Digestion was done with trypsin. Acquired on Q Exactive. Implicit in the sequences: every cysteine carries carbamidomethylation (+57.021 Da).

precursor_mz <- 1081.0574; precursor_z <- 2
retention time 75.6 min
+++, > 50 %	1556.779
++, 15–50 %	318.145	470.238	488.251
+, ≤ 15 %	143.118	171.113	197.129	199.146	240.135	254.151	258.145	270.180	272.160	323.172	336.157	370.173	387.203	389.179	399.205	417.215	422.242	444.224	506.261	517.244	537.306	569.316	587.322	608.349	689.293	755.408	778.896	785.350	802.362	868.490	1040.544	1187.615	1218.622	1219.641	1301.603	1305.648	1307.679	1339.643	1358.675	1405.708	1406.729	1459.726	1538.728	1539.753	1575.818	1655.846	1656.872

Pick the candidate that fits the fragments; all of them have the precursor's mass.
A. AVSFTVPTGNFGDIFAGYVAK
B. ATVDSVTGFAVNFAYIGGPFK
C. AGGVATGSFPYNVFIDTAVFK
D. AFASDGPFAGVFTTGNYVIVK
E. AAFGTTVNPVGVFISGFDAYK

A, that is, AVSFTVPTGNFGDIFAGYVAK. A count of matched b and y ions gives 14 for A, 1 for B, 0 for C, 0 for D and 0 for E.

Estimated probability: 99%
Fragment assignments: 143.118 [a2] | 171.113 [b2] | 197.129 [int(VP)] | 240.135 [b3-18] | 258.145 [b3] | 318.145 [int(SFT-18)] | 336.157 [int(SFT)] | 370.173 [int(PTGN)] | 387.203 [b4-18] | 488.251 [b5-18] | 506.261 [b5] | 517.244 [int(PTGNF)] | 537.306 [y5] | 587.322 [b6-18] | 608.349 [y6] | 755.408 [y7] | 778.896 [y15^2+] | 868.490 [y8] | 1040.544 [y10] | 1187.615 [y11] | 1358.675 [y13] | 1459.726 [y14] | 1539.753 [y15-17] | 1556.779 [y15] | 1655.846 [y16]